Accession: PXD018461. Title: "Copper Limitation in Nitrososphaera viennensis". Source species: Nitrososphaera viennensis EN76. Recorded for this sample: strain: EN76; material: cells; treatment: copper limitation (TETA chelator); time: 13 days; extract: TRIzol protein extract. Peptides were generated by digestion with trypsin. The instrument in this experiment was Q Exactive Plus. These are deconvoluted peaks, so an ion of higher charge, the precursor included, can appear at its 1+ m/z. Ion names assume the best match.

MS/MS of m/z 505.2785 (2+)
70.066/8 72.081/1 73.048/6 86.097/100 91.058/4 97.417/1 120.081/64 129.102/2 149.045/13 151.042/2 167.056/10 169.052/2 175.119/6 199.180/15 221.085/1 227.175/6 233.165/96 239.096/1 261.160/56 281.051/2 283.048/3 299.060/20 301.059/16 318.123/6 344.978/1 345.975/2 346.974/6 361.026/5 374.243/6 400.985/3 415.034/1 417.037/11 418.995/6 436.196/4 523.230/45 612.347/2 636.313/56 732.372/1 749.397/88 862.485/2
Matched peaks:
86.097  Imm-L/I
120.081  Imm-F
175.119  y1
199.180  II-CO internal
227.175  II internal
233.165  a2
261.160  b2
318.123  y2-NH3
374.243  b3
436.196  y3
523.230  y4
636.313  y5
732.372  y6-NH3
749.397  y6
862.485  y7
Proposed sequence: FIIISTC[Carbamidomethyl]R (very high)
Mods: carbamidomethylation on C7 | Calculated mass: 1008.5426 Da | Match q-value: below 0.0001 | Protein: Uncharacterized protein (NVIE_0772, A0A060HI59) | Observed mass: 1008.542 Da